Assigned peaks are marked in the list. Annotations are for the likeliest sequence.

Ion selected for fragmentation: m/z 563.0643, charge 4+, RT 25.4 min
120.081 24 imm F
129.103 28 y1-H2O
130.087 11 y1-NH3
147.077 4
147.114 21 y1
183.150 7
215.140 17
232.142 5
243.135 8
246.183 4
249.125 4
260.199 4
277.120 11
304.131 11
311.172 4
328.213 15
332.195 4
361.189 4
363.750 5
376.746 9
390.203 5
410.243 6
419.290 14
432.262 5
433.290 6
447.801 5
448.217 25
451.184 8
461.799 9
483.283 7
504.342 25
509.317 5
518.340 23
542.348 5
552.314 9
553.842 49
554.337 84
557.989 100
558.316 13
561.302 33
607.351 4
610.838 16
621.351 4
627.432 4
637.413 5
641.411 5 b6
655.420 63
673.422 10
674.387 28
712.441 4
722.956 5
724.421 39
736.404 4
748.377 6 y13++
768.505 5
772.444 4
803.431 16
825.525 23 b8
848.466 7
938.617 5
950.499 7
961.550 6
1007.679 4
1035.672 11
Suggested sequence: IKKEAAIAEAIAFKETEMQK
Reliability: possible, 60%
Lower-ranked matches: nothing close
Observed mass: 2248.228 Da
Probably mixed in: SSFELLSEGR/2 at m/z 562.79, with 232.142 -> y2, 448.217 -> y4, 451.184 -> b4, 561.302 -> y5, 674.387 -> y6, 803.431 -> y7, 950.499 -> y8

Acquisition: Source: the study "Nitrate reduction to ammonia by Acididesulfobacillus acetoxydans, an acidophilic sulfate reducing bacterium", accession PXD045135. Organism of origin: Acididesulfobacillus acetoxydans. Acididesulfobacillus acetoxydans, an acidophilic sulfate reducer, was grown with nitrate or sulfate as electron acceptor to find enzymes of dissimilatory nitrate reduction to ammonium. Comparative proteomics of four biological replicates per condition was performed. Sample conditions: strain: DSM 29876; material: cells; medium: anoxic basal medium with glycerol and yeast extract; time: mid-exponential phase; treatment: sulfate as electron acceptor (20 mM sulfate). Peptides were generated by digestion with trypsin. Instrument: Orbitrap Exploris 480 (fragmentation by HCD).